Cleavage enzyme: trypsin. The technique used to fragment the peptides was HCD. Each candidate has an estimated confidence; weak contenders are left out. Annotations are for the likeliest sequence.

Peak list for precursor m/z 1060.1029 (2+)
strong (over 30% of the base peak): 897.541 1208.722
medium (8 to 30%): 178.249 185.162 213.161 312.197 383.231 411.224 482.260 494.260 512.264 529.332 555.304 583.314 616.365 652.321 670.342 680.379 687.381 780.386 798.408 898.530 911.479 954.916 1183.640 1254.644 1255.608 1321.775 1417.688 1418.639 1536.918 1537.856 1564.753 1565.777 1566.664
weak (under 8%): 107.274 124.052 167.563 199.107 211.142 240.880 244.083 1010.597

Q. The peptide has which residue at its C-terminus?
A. It is lysine (K).

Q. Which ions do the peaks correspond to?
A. 529.332 (y5+), 616.365 (y6+ +S), 897.541 (y9+ +PAL), 1208.722 (y12+ +PTI), 1536.918 (y15+ +SQI), 199.107 (b2+ +TP), 312.197 (b3+ +L), 383.231 (b4+ +A), 512.264 (b5+ +E), 583.314 (b6+ +A), 670.342 (b7+ +S), 798.408 (b8+ +Q), 911.479 (b9+ +I), 494.260 (b5-H2O+), 652.321 (b7-H2O+), 780.386 (b8-H2O+), 411.224 (int. PLAE), 482.260 (int. PLAEA)

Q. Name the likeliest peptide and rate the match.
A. TPLAEASQIPTIPALSPLTAK (almost certain, 99%)

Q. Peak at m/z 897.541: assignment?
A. Assignment for m/z 897.541: y9+, i.e. the last 9 residues (PALSPLTAK), charge 1+.

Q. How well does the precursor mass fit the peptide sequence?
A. Theoretical m/z 1060.1041; mass error -1.1 ppm.